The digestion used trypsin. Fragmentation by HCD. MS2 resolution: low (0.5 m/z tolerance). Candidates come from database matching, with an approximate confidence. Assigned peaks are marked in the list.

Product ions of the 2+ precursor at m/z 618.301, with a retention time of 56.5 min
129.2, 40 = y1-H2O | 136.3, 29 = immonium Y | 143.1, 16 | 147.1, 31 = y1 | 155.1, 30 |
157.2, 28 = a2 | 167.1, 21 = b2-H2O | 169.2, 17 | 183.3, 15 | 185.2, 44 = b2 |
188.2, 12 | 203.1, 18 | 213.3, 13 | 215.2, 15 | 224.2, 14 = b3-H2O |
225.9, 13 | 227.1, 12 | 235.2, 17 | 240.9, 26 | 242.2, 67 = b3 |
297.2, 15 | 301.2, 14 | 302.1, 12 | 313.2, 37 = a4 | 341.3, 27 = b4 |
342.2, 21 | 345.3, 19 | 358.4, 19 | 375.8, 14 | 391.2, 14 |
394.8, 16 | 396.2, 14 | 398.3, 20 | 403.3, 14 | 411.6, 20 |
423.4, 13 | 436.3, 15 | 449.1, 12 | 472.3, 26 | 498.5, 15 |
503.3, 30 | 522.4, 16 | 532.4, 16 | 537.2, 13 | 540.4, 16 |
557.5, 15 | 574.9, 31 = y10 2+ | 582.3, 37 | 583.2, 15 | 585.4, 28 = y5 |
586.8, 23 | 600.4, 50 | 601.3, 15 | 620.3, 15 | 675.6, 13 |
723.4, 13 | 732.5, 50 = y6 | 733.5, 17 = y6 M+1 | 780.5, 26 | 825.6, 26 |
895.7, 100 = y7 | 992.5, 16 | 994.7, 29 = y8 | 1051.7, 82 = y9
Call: SPGVYFTSSYK
Match probability: 0.99
Mods: none | Formula: C58H82N12O18 | Calculated monoisotopic mass: 1234.5870 Da | Observed mass: 1234.587 Da